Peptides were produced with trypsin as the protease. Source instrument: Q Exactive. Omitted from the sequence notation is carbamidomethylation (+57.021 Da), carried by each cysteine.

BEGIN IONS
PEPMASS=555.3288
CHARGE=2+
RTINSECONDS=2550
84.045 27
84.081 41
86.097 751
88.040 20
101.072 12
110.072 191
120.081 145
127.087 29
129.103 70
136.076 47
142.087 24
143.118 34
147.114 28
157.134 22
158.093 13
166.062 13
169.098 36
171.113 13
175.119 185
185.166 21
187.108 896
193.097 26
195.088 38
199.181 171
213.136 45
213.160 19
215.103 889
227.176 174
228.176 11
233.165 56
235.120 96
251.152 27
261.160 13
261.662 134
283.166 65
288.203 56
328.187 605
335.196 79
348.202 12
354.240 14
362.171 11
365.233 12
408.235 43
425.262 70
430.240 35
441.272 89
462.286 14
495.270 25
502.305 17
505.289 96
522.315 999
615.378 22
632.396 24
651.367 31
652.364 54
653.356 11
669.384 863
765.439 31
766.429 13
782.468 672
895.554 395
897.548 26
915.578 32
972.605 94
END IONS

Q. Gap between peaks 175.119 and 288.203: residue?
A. The residue mass of leucine or isoleucine (L/I) is 113.084, which matches the gap of 113.084.

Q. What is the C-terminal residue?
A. Arginine (R).

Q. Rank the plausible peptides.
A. DVLLFPHLR
Certainty: confident

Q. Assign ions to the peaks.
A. 86.097 is Imm-L/I; 88.040 is a1; 110.072 is Imm-H; 120.081 is Imm-F; 158.093 is y1-NH3; 175.119 is y1; 185.166 is int. VL-CO; 187.108 is a2; 199.181 is int. LL-CO; 213.160 is int. VL; 215.103 is b2; 227.176 is int. LL; 233.165 is int. LF-CO; 235.120 is int. PH; 251.152 is int. HL; 261.160 is int. LF; 261.662 is y4^2+; 288.203 is y2; 328.187 is b3; 335.196 is y5^2+; 348.202 is int. PHL; 408.235 is y3-NH3; 425.262 is y3; 441.272 is b4; 495.270 is int. LFPH; 505.289 is y4-NH3; 522.315 is y4; 652.364 is y5-NH3; 669.384 is y5; 765.439 is y6-NH3; 782.468 is y6; 895.554 is y7

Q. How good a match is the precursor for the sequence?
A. Error +3.4 ppm vs. calculated m/z 555.3269.

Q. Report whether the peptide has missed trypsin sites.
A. Zero missed sites.